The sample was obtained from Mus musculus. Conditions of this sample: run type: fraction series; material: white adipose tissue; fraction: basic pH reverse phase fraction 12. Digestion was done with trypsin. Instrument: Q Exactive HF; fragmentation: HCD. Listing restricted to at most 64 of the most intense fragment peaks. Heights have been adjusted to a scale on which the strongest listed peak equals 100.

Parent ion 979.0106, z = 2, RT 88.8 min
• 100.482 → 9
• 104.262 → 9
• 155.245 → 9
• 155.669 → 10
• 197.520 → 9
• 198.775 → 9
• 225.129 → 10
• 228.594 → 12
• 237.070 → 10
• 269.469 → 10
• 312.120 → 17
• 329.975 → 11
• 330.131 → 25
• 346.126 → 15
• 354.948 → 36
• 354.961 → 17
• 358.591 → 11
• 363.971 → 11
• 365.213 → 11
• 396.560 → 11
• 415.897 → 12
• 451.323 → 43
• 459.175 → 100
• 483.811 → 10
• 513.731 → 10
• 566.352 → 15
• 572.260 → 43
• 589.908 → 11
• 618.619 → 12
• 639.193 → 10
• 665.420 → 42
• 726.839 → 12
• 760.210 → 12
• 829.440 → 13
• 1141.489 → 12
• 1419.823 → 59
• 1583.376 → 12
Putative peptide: (ac)-ASEELYEVESIVDK(tmtpro) [90%]
Formula: C80[13C]7H138N16[15N]2O32
Share of listed intensity explained: 43%
Bonds covered: 6 of 13
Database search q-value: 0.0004
Residues whose order the peaks leave open: A1-E3, Y6-I11
Peaks accounted for: y1 (451.323) | y2 (566.352) | y3 (665.420) | b3 (330.131) | b4 (459.175) | b5 (572.260) | b3-H2O (312.120) | int(SEE) (346.126)